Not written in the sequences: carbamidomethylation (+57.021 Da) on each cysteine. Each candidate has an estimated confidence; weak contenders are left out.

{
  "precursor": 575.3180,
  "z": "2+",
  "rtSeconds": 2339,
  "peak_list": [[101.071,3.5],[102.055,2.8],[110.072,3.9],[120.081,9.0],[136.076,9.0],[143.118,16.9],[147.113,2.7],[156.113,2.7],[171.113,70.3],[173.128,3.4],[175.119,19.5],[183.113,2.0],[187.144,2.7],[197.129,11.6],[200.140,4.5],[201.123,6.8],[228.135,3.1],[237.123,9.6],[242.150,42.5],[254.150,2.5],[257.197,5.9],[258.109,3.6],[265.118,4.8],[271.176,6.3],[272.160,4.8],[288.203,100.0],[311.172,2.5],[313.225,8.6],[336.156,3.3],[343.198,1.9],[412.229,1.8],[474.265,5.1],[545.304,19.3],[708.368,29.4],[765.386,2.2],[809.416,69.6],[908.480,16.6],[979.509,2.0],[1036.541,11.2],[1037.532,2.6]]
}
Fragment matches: {"136.076": "immonium Y", "143.118": "a2+", "171.113": "b2+", "173.128": "int. VT-CO", "175.119": "y1+", "183.113": "int. VT-H2O", "201.123": "int. VT", "228.135": "int. GAV", "237.123": "int. TY-CO", "242.150": "b3+", "254.150": "int. AVT-H2O", "258.109": "int. AAD", "265.118": "int. TY", "271.176": "y2-NH3+", "272.160": "int. AVT", "288.203": "y2+", "336.156": "int. TYA", "474.265": "y4+", "545.304": "y5+", "708.368": "y6+", "809.416": "y7+", "908.480": "y8+", "1036.541": "y10+"}
First choice: LGAVTYAADIR
Match confidence: near certain
Modifications: none | Theoretical neutral mass: 1148.6190 Da | Explained intensity: 87% | Backbone bonds with an ion: 9 of 10 | Observed mass: 1148.621 Da | Stretches of unproven order: A8-D9

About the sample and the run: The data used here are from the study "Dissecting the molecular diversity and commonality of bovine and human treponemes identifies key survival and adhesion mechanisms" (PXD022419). Digest: trypsin. Analysis was carried out on Q Exactive.